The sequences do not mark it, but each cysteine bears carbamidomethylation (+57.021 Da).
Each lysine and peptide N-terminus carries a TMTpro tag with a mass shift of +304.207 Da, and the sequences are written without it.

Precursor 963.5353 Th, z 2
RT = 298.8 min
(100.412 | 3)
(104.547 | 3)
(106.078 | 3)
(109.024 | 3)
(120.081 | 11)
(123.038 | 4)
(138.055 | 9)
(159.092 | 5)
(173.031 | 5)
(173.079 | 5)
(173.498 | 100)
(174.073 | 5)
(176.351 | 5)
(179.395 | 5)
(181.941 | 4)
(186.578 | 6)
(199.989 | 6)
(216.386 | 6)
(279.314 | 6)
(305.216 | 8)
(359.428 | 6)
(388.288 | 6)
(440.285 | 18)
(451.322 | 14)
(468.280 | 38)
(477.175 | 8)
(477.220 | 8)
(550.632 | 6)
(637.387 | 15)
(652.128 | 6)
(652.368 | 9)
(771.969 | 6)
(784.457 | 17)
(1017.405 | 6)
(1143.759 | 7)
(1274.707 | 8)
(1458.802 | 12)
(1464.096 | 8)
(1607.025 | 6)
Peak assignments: 451.32: y1, 637.39: y3, 784.46: y4, 1274.71: y8, 1458.80: y10, 468.28: b1, 652.37: b3, 440.29: a1, 120.08: imm. F, 305.22: whole tag
Sequences that fit:
* YPSPFFVFGEK, probability 99%
Formula: C83[13C]14H138N14[15N]4O22; Calculated mass: 1925.0584 Da; Precursor mass error: -1.2 ppm; Matched intensity: 37%; Order taken from the database: P2-S3, P4-V7, G9-E10

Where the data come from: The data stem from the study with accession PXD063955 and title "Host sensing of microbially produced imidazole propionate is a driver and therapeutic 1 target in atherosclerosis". organism=Mus musculus. Peptides were generated by digestion with trypsin. Precursors were fragmented using HCD; instrument: Orbitrap Fusion.